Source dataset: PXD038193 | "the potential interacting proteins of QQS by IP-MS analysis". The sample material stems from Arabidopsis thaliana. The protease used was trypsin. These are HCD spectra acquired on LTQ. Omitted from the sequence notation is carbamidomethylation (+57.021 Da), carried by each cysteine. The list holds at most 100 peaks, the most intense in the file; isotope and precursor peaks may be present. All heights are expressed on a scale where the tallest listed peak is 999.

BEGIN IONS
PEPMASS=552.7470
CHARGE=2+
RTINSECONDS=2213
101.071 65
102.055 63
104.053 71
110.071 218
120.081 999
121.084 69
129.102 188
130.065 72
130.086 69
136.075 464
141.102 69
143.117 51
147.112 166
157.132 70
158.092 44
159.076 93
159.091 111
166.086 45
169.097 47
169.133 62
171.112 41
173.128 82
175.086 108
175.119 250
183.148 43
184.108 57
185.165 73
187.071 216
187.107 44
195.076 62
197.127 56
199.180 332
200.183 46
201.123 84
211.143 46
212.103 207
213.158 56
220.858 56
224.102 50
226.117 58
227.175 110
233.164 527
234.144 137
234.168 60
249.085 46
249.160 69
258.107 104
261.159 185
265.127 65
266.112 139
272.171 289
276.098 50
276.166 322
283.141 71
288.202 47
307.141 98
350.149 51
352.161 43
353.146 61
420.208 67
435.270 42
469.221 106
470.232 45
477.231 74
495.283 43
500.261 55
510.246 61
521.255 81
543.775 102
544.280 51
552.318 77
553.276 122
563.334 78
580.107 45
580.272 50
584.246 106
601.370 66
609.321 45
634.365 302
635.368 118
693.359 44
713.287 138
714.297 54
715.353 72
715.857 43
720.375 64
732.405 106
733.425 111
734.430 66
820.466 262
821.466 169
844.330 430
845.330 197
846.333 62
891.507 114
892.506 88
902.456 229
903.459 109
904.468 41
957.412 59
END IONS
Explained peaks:
mz,ion
120.08,imm. F
233.16,a2
136.08,imm. Y
844.33,y6
175.12,y1
845.33,y6 isotope
261.16,b2
713.29,y5
469.22,y3
584.25,y4
104.05,imm. M
121.08,imm. F isotope
102.06,imm. E
846.33,y6 2nd isotope
234.17,a2 isotope
957.41,y7
158.09,y1-17
Plausible peptides:
#1 FLMEDMYR (confidence 0.99)
Modifications: none
Elemental formula: C49H73N11O14S2
Intensity explained: 33%
Backbone bonds with an ion: 6 of 7
Observed mass: 1103.479 Da
Order not fixed by the main ion series: M6-Y7
Apparently also in the isolation window: NPASVAQFLR, 2+, precursor 551.80. Ions: b2 212.10, b3 283.14, y2 288.20, y3 435.27, y5 634.37, y7 820.47